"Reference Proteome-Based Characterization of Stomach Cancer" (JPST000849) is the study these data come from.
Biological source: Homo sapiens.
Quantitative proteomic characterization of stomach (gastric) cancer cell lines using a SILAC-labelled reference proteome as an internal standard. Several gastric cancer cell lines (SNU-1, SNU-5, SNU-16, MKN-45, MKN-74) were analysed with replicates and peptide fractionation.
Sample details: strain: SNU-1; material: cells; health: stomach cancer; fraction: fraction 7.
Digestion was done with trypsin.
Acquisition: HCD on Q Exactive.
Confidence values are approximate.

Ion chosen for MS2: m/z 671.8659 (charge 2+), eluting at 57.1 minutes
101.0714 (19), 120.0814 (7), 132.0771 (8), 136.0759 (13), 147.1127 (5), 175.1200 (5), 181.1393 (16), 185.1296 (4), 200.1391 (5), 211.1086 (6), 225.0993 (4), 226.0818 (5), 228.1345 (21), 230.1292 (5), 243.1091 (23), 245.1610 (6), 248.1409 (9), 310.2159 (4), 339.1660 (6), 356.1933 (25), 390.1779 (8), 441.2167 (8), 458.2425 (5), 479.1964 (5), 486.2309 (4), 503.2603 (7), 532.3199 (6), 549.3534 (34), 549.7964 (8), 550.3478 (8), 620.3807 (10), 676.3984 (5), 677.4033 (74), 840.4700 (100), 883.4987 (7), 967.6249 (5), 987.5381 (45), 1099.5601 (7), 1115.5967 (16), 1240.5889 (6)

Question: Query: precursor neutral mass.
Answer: Computed: 1341.717 Da. Method: (m/z − 1.00728) × 2.

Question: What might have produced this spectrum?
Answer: INQFYGAPTAVR[+6.0201], firm

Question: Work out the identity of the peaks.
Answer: [(101.07, "Q immonium"), (120.08, "F immonium"), (136.08, "Y immonium"), (181.14, "y1"), (200.14, "a2"), (211.11, "b2-17"), (228.13, "b2"), (243.11, "int(NQ)"), (339.17, "b3-17"), (356.19, "b3"), (390.18, "int(NQF)"), (486.23, "b4-17"), (503.26, "b4"), (532.32, "y5-17"), (620.38, "y6"), (677.40, "y7"), (840.47, "y8"), (987.54, "y9"), (1115.60, "y10")]

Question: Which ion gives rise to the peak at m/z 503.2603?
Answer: m/z 503.2603: b4, the first 4 residues (INQF), charge 1+.